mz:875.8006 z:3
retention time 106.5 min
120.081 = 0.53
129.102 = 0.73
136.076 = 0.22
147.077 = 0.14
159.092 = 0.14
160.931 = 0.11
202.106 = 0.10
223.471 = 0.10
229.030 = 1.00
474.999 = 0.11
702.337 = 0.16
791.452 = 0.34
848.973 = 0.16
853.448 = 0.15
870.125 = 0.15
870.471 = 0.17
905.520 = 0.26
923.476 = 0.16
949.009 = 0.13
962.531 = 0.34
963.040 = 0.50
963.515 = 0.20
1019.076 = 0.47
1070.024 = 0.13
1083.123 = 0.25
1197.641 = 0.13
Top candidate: (+42.01)-SDSEKLNLDSIIGRLLEVQGSRPG, 0.90
Formula: C111H189N33O40; Monoisotopic mass: 2624.3770 Da; Error: +1.1 ppm; Share of listed intensity explained: 41%; Backbone bonds with an ion: 7 of 23; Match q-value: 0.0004; From protein: Serine/threonine-protein phosphatase PP1-alpha catalytic subunit (PPP1CA, P62136); Position in protein: 2-25
Interpreted peaks:
120.081 = 0.53 ?
129.102 = 0.73 ?
136.076 = 0.22 ?
147.077 = 0.14 ?
159.092 = 0.14 ?
160.931 = 0.11 ?
202.106 = 0.10 ?
223.471 = 0.10 ?
229.030 = 1.00 ?
474.999 = 0.11 ?
702.337 = 0.16 b6
791.452 = 0.34 y15^2
848.973 = 0.16 y16^2
853.448 = 0.15 ?
870.125 = 0.15 precursor-NH3^3
870.471 = 0.17 ?
905.520 = 0.26 y17^2
923.476 = 0.16 ?
949.009 = 0.13 ?
962.531 = 0.34 y18^2
963.040 = 0.50 y18^2 13C
963.515 = 0.20 b17^2
1019.076 = 0.47 y19^2
1070.024 = 0.13 ?
1083.123 = 0.25 y20^2
1197.641 = 0.13 ?

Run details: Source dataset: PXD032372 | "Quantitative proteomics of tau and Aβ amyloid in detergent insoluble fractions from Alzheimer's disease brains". Sample from Homo sapiens. Enzymatic digestion was performed using Lys-N. For these measurements the instrument was Orbitrap Eclipse and fragmentation was done by HCD.